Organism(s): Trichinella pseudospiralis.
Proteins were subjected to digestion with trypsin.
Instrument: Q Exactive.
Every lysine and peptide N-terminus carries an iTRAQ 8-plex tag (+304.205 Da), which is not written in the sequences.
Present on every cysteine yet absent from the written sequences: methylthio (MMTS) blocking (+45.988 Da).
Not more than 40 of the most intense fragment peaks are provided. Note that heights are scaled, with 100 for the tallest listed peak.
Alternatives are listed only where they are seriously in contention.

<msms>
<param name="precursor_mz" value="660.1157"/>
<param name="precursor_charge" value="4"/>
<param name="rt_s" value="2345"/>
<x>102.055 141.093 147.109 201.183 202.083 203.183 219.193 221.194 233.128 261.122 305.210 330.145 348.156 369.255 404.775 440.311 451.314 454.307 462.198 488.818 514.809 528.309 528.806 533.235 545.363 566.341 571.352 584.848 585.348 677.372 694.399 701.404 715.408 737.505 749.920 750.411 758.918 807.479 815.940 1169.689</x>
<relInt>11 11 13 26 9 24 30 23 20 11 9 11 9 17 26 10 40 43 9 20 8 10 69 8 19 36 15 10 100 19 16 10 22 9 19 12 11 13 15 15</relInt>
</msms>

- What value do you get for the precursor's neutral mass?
  Subtract 1.00728 from the m/z and multiply the result by 4: 2636.434 Da.

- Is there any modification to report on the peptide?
  No, none to report.

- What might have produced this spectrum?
  * KAVCLPYSNAELQDK (high)

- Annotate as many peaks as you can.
  585.348 = b5 2+ | 528.806 = b4 2+ | 454.307 = b3 2+ | 451.314 = y1 | 566.341 = y2 | 404.775 = b2 2+ | 715.408 = b7 2+ | 233.128 = int. PY-CO | 749.920 = b8-H2O 2+ | 677.372 = y3-NH3 | 369.255 = b1 2+ | 694.399 = y3 | 1169.689 = b5 | 815.940 = b9 2+ | 807.479 = y4 | 750.411 = b8-NH3 2+ | 758.918 = b8 2+ | 102.055 = imm E | 261.122 = int. PY | 305.210 = whole tag | 737.505 = b1

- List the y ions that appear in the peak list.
  y1, y2, y3 and y4.